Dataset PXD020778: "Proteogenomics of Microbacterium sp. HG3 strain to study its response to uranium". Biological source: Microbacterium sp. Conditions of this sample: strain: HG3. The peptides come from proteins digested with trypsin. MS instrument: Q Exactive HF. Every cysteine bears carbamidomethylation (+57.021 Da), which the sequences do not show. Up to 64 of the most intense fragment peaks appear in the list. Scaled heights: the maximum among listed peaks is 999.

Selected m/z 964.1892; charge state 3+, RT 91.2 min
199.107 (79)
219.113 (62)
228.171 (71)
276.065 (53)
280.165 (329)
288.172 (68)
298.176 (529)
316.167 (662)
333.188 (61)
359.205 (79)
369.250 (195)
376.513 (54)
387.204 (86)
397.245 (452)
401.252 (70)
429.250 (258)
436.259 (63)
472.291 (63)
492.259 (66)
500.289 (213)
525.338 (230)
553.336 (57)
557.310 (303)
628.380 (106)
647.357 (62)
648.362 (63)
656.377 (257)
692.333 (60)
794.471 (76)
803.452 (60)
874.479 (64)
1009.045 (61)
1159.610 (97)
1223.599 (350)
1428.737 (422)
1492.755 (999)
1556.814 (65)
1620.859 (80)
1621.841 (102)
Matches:
#1 FAPAFLAGVPTVVKPATPTGYLAEAM[Oxidation]VR (high)
PTMs: oxidation on M26
Calculated monoisotopic mass: 2889.5463 Da
Precursor error: -0.2 ppm
Intensity explained: 72%
Cleavages seen: 10 of 27
Order taken from the database: F1-A2, F5-L6, A7-V9, P10-V13, P15-T17, P18-L22, A23-E24, A25-R28
Assignments:
m/z 219.11: b2
m/z 280.17: int. VPT-H2O
m/z 288.17: a3
m/z 298.18: int. VPT
m/z 316.17: b3
m/z 387.20: b4
m/z 397.25: int. VPTV
m/z 429.25: int. PAFL
m/z 492.26: y4
m/z 500.29: int. PAFLA
m/z 525.34: int. PTVVK
m/z 557.31: int. PAFLAG
m/z 647.36: b6
m/z 692.33: y6
m/z 874.48: b9
m/z 1009.05: y19 2+
m/z 1159.61: y11-CH4SO
m/z 1223.60: y11
m/z 1492.76: y14
m/z 1620.86: y15